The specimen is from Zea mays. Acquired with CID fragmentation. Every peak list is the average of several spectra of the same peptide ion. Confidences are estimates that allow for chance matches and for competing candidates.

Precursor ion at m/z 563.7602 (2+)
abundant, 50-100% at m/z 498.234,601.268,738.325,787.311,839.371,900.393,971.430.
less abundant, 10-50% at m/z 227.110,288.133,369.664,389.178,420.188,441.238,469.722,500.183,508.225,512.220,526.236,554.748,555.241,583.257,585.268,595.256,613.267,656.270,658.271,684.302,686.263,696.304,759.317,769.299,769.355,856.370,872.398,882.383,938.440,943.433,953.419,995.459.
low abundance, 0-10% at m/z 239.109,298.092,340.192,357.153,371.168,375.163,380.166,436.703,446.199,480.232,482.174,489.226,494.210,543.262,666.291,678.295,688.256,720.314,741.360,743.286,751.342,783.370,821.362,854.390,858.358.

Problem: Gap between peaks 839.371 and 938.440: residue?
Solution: Gap: 99.069 | Match: valine (V) | Residue mass: 99.068

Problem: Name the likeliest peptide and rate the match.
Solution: {"MGVTHC(+57.02)TIAH": "99%"}

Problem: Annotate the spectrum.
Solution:
| m/z | ion |
|---|---|
| 227.110 | y2 +AH |
| 340.192 | y3 +I |
| 441.238 | y4 +T |
| 601.268 | y5 +C(+57.02) |
| 738.325 | y6 +H |
| 369.664 | y6++ |
| 839.371 | y7 +T |
| 420.188 | y7++ |
| 938.440 | y8 +V |
| 469.722 | y8++ |
| 995.459 | y9 +G |
| 498.234 | y9++ |
| 288.133 | b3 +MGV |
| 389.178 | b4 +T |
| 526.236 | b5 +H |
| 686.263 | b6 +C(+57.02) |
| 787.311 | b7 +T |
| 900.393 | b8 +I |
| 971.430 | b9 +A |
| 583.257 | y5-H2O |
| 720.314 | y6-H2O |
| 821.362 | y7-H2O |
| 489.226 | y9-H2O++ |
| 371.168 | b4-H2O |
| 508.225 | b5-H2O |
| 769.299 | b7-H2O |
| 882.383 | b8-H2O |
| 953.419 | b9-H2O |
| 658.271 | a6 |
| 759.317 | a7 |
| 872.398 | a8 |
| 943.433 | a9 |
| 554.748 | prec-H2O++ |
| 555.241 | prec-NH3++ |
| 239.109 | int(TH) |
| 298.092 | int(HC(+57.02)) |
| 357.153 | int(C(+57.02)TI-H2O) |
| 375.163 | int(C(+57.02)TI) |
| 446.199 | int(C(+57.02)TIA) |
| 500.183 | int(THC(+57.02)T) |
| 512.220 | int(HC(+57.02)TI) |

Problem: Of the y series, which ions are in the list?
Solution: y2, y3, y4, y5, y6, y7, y8 and y9.

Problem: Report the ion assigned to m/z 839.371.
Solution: m/z 839.371 is identified as y7, representing the last 7 residues (THCTIAH), charge 1+.

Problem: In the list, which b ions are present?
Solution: b3, b4, b5, b6, b7, b8 and b9.

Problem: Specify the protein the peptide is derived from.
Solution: Sucrose synthase 2 (SUS1, P49036), residues 432 to 441.